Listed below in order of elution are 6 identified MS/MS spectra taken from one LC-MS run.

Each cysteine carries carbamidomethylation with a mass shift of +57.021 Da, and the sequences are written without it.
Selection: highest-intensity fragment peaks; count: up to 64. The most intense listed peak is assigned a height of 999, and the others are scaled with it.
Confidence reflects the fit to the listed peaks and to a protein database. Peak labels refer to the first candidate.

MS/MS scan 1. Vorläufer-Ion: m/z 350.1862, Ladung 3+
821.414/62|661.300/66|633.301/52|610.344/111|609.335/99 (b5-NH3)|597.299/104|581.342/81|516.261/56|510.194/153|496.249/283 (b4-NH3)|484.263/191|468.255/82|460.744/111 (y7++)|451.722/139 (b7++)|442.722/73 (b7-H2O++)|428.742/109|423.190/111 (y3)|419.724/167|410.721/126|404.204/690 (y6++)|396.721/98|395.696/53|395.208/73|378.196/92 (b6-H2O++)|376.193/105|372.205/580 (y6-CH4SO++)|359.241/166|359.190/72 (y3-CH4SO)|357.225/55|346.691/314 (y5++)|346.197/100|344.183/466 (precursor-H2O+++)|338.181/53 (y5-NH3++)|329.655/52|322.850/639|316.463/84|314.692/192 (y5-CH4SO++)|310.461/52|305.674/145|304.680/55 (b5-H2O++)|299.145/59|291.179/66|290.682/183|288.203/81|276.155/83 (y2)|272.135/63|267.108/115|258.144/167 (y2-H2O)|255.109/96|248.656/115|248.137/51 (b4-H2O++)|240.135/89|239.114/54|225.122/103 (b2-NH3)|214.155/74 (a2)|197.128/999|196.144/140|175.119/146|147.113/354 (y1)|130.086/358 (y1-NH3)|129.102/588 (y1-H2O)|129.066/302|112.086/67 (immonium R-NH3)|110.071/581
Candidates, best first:
* QIDRIM[Oxidation]EK, almost certain
Modified residues: oxidation on M6
Error: -1.4 ppm
Order not shown by the fragments: R4-I5

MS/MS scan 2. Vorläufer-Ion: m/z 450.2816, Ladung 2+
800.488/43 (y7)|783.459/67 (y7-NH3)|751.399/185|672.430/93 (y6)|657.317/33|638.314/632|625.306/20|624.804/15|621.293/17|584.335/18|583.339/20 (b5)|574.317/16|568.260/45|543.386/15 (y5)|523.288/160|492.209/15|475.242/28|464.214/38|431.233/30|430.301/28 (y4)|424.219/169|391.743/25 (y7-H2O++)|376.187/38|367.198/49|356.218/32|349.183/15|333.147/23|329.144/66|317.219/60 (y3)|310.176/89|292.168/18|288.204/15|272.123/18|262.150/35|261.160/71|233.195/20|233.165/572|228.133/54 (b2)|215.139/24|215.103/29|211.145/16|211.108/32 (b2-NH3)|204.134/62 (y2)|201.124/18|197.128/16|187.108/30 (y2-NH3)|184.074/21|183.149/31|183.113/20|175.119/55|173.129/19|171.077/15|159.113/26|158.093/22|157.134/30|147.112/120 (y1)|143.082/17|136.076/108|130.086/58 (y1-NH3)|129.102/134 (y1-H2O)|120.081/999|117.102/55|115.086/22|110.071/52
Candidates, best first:
* VQELLLGK, highly likely
Modified residues: none
Error: -0.1 ppm
Order not shown by the fragments: none

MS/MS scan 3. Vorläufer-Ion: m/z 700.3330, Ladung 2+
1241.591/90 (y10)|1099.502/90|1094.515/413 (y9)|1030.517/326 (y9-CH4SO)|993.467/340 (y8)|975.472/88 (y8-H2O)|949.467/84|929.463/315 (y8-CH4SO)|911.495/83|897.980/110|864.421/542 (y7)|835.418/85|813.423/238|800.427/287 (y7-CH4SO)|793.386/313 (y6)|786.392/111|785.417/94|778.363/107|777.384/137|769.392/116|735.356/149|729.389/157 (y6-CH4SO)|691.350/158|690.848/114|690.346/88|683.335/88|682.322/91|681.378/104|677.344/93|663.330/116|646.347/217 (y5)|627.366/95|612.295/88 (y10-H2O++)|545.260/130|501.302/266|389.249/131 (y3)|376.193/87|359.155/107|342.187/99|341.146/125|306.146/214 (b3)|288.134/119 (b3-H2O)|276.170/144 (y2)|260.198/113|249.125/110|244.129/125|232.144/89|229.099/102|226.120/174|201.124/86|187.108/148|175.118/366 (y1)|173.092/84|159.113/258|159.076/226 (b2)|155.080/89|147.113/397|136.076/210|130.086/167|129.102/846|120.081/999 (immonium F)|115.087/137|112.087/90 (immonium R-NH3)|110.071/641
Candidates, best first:
* TGFTEAM[Oxidation]QELTR, highly likely
Modified residues: oxidation on M7
Error: +4.7 ppm
Order not shown by the fragments: T1-G2, Q8-E9

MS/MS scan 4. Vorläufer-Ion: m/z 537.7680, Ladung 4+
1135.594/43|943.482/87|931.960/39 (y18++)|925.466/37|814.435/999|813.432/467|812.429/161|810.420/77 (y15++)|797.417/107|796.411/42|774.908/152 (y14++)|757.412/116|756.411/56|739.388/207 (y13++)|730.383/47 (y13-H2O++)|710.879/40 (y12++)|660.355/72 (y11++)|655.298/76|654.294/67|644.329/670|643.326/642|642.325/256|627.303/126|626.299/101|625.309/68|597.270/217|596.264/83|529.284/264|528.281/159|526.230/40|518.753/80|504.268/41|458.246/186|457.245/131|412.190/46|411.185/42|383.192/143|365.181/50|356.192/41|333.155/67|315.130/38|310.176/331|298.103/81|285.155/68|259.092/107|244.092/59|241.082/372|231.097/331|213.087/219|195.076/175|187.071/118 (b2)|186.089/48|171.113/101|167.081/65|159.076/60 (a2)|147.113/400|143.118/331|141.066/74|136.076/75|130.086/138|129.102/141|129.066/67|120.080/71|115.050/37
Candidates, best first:
* ADVGGEAAGTAINHSHMLLQR, highly likely
Modified residues: none
Error: -5.2 ppm
Order not shown by the fragments: A1-D2, G4-E6, A11-R21

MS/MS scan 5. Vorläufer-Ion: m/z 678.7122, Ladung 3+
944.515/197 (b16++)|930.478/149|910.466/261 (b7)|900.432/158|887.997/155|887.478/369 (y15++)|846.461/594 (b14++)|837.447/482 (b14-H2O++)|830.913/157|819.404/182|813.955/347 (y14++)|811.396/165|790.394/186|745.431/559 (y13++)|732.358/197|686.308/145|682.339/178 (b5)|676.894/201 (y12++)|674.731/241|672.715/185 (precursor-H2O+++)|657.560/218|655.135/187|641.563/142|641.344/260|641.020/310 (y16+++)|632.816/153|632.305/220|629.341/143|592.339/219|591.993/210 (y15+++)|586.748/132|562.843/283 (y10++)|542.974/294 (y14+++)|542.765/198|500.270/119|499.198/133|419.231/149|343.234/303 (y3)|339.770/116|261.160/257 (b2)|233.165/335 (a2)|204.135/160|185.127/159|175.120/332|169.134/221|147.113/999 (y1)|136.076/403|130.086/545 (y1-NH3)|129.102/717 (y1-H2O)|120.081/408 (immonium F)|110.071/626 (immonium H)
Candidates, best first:
* IFFHHLDNLRPSLTPVK, highly likely
Modified residues: none
Error: -3.1 ppm
Order not shown by the fragments: L6-D7, N8-T14, P15-V16

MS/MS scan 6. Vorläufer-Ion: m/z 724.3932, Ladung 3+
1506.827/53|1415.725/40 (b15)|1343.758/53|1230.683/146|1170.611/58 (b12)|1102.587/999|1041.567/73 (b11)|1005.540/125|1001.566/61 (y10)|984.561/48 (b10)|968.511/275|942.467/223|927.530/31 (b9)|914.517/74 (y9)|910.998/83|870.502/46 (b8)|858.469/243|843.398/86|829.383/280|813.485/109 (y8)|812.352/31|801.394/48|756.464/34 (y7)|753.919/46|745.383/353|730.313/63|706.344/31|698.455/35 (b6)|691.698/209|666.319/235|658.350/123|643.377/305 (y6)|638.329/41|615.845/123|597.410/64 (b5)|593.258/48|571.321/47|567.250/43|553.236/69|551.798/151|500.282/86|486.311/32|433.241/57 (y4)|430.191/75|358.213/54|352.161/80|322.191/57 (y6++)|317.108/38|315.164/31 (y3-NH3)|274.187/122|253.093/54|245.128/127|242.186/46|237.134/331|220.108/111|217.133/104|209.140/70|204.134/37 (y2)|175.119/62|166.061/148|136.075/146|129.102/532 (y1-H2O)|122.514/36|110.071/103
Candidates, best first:
* LRTLLTGDGGGESTGLPLTQGK, highly likely
Modified residues: none
Error: -0.7 ppm
Order not shown by the fragments: L1-L5, G7-D8, P17-L18, T19-Q20, G21-K22

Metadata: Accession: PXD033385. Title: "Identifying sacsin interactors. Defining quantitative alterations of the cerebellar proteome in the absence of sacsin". Species listed for the study: Homo sapiens and Mus musculus. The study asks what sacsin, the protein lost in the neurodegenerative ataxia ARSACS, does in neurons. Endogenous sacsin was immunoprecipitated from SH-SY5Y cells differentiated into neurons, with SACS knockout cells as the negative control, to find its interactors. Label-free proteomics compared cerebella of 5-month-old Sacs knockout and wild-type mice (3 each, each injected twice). The sample: strain: C57BL/6; material: cerebellum; genotype: wild type; extract: whole tissue lysate (8 M urea); method: Orbitrap Exploris 480. Peptides were generated by digestion with trypsin. The technique used to fragment the peptides was HCD.